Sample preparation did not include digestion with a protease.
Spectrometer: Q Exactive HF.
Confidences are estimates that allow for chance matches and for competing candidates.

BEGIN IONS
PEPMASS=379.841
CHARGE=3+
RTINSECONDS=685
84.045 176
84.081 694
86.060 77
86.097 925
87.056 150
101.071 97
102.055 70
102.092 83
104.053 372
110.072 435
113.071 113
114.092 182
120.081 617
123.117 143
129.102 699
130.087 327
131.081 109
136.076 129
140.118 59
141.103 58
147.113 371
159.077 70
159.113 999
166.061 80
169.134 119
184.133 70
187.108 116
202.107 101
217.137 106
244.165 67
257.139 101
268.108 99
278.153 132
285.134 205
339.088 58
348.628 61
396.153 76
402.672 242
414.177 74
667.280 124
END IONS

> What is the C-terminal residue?
K, that is, lysine.

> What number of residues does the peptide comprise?
9 amino acid residues.

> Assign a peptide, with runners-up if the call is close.
SVFHEEMMK, very high, 99%

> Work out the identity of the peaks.
159.113 (a2) | 129.102 (y1-H2O) | 84.081 (immonium K-NH3) | 120.081 (immonium F) | 110.072 (immonium H) | 104.053 (immonium M) | 147.113 (y1) | 130.087 (y1-NH3) | 402.672 (y6(2+)) | 285.134 (internal-FH) | 84.045 (immonium E-H2O) | 278.153 (y2) | 667.280 (y5) | 187.108 (b2) | 257.139 (internal-FH-CO) | 396.153 (internal-HEE) | 414.177 (internal-FHE) | 102.055 (immonium E)